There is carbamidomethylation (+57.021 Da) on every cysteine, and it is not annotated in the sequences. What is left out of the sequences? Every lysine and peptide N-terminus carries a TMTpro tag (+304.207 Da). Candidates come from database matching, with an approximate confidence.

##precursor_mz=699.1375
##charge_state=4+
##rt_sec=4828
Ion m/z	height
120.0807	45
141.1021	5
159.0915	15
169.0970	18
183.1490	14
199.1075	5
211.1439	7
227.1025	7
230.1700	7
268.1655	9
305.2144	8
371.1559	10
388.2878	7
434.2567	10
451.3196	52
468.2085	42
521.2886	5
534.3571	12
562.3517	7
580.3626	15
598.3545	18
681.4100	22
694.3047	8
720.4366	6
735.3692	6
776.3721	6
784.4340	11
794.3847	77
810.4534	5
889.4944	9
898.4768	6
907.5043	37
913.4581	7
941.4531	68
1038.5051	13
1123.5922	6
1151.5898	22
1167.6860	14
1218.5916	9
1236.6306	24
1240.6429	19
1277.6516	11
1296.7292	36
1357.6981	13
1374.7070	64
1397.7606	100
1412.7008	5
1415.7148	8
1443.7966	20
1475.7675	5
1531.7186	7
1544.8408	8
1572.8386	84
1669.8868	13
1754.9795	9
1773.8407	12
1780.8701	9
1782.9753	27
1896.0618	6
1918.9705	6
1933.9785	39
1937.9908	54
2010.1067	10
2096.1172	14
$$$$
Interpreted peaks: 451.3196 (y1), 598.3545 (y2), 784.4340 (y3), 898.4768 (y4), 434.2567 (b1), 1167.6860 (b5), 1296.7292 (b6), 1443.7966 (b7), 1572.8386 (b8), 1669.8868 (b9), 1782.9753 (b10), 1896.0618 (b11), 2010.1067 (b12), 534.3571 (y2-CH4SO), 720.4366 (y3-CH4SO), 1544.8408 (a8), 1754.9795 (a10), 120.0807 (imm. F), 159.0915 (imm. W), 305.2144 (tag ion)
Candidate sequences:
- EATEKEFEPLLNWM(+15.99)K (prob. 99%)
Modifications: oxidation on M14
Molecular formula: C109[13C]21H204N22[15N]6O36S
Error: -1.1 ppm
Explained intensity: 33%
Cleavages seen: 11 of 14
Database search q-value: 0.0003
Species: Rattus norvegicus
Measured neutral mass: 2792.521 Da
Order not fixed by the main ion series: A2-K5

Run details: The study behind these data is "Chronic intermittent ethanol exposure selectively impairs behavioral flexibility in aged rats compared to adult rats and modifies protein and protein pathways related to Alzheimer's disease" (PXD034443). The sample material stems from Rattus norvegicus. Recorded for this sample: material: hippocampus; time: aged (70 weeks old at start); tmt mix: ethanol gavage and water gavage rats; fraction: 17. The proteins were cleaved with trypsin. Instrument of acquisition: Q Exactive HF.